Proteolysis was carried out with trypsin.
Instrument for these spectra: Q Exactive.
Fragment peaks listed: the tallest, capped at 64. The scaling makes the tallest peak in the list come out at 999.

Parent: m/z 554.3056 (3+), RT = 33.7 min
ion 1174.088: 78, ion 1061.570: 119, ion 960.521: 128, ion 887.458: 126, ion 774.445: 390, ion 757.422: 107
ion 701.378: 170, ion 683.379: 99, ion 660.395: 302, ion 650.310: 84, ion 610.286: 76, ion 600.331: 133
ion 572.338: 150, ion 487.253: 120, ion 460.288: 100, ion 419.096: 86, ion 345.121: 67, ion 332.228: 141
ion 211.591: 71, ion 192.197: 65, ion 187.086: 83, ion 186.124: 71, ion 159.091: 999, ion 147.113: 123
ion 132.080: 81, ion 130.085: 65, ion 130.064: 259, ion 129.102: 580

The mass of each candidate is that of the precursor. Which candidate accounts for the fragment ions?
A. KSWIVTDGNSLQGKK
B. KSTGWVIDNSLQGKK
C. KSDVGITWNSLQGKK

Candidate C. Matched b and y ions per candidate: 6 for A, 6 for B and 11 for C.

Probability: 0.99
Identified fragments: y1 147.11, y3 332.23, y4 460.29, y6 660.40, y7 774.45, y8 960.52, y9 1061.57, b5 487.25, b6 600.33, b7 701.38, b8 887.46, y1-H2O 129.10, y1-NH3 130.09, y7-NH3 757.42, b7-H2O 683.38, a6 572.34, GK internal 186.12, imm(W) 159.09